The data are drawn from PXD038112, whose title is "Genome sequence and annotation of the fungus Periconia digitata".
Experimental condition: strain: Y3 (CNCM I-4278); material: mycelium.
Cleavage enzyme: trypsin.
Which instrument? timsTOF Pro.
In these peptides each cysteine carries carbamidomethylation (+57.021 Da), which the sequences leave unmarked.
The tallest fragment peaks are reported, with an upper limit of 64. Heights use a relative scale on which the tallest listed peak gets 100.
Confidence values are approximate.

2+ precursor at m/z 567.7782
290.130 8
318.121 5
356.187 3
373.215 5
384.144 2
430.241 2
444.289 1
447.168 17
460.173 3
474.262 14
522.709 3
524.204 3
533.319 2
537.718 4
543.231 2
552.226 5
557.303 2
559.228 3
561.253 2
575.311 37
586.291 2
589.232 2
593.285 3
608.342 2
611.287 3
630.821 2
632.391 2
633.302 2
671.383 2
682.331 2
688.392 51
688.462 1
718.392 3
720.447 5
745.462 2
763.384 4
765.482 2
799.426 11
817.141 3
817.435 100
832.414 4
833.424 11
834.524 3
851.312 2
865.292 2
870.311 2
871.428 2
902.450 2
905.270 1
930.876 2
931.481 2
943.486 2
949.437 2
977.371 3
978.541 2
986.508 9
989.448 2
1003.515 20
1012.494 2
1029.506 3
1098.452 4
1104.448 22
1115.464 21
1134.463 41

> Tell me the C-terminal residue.
The residue is arginine (R).

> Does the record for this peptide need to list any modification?
No.

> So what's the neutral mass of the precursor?
1133.542 Da, which is the difference m/z − 1.00728 multiplied by 2.

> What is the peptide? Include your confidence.
MWELTTPTR, probability 99%

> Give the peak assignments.
373.215 y3, 474.262 y4, 575.311 y5, 688.392 y6, 817.435 y7, 1003.515 y8, 318.121 b2, 447.168 b3, 356.187 y3-NH3, 557.303 y5-H2O, 799.426 y7-H2O, 290.130 a2

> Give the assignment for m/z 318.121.
It is b2 at m/z 318.121: the first 2 residues (MW), charge 1+.

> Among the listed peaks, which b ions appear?
b2 and b3.